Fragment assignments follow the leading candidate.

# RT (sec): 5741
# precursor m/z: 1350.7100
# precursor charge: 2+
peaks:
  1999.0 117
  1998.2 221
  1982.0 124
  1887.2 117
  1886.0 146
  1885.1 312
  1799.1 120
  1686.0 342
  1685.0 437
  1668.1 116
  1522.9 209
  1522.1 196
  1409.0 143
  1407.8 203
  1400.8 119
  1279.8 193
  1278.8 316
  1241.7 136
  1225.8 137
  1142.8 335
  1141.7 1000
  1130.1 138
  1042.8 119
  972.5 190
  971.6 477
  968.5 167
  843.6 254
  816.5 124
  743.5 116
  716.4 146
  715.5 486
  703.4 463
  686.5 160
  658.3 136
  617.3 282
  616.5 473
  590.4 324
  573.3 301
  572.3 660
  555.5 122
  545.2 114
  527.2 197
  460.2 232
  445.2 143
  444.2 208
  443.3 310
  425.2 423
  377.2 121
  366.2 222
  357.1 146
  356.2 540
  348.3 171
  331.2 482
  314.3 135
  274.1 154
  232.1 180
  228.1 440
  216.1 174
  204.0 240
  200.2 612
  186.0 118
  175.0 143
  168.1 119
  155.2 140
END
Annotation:
200.2  a2
228.1  b2
232.1  y2
314.3  y3-NH3
331.2  y3
356.2  b3
357.1  b3 isotope
443.3  b4
460.2  y4
572.3  b5-H2O
573.3  b5-H2O isotope
590.4  b5
616.5  y6
686.5  b6-NH3
703.4  b6
715.5  y7
716.4  y7 isotope
816.5  b7
843.6  y8
971.6  y9
972.5  y9 isotope
1141.7  y11
1142.8  y11 isotope
1278.8  y12
1279.8  y12 isotope
1407.8  y13
1409.0  y13 isotope
1685.0  y15
1686.0  y15 isotope
1885.1  y17
1886.0  y17 isotope
1998.2  y18
Assignment: (+57.02)-GIQSFLLSIYNEHGIQQVGVEVGR 70% or another sequence or form 30%
Measured neutral mass: 2699.405 Da

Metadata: Proteins were digested with trypsin. Ions fragmented via HCD. Low-resolution MS/MS; allow 0.5 m/z on fragment masses.